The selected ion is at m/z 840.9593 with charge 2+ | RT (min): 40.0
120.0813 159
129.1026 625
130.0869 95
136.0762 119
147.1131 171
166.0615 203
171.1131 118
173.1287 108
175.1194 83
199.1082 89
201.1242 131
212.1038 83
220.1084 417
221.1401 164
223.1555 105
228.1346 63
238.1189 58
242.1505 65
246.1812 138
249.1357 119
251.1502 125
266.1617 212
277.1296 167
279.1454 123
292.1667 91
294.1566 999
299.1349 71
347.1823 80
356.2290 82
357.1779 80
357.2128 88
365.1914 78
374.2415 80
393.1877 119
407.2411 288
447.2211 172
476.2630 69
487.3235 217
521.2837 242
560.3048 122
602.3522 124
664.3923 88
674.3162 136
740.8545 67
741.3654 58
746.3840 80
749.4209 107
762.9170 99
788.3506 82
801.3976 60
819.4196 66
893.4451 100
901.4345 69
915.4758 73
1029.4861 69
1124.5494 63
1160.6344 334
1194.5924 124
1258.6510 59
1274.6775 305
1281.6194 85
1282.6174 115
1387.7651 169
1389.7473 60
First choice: [+57.0215]-VHINPNSLFDIQVK
Match confidence: moderate
Competing matches: VH[+57.0215]INPNSLFDIQVK - very weak
Positional isomers that this scan does not fully resolve.
Neutral mass: 1679.904 Da
Labelled peaks (best match):
  120.0813 immonium F
  129.1026 a(1)+
  130.0869 y(1)-NH3+
  147.1131 y(1)+
  173.1287 int. SL-CO
  201.1242 int. SL
  212.1038 int. NP
  223.1555 int. HI-CO
  228.1346 int. IN
  242.1505 int. IQ
  246.1812 y(2)+
  251.1502 int. HI
  266.1617 a(2)+
  294.1566 b(2)+
  299.1349 int. PNS
  356.2290 y(3)-H2O+
  357.1779 int. DIQ
  357.2128 y(3)-NH3+
  365.1914 int. HIN
  374.2415 y(3)+
  407.2411 b(3)+
  487.3235 y(4)+
  521.2837 b(4)+
  602.3522 y(5)+
  674.3162 int. PNSLFD
  749.4209 y(6)+
  762.9170 y(13)++
  801.3976 b(7)-H2O+
  819.4196 b(7)+
  915.4758 b(8)-NH3+
  1160.6344 y(10)+
  1194.5924 b(10)+
  1274.6775 y(11)+
  1387.7651 y(12)+

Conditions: Species sampled: Sus scrofa domesticus. Sample details: material: decellularized heart extracellular matrix hydrogel. Digestion: trypsin. Fragment spectra were generated by HCD and measured on Q Exactive HF.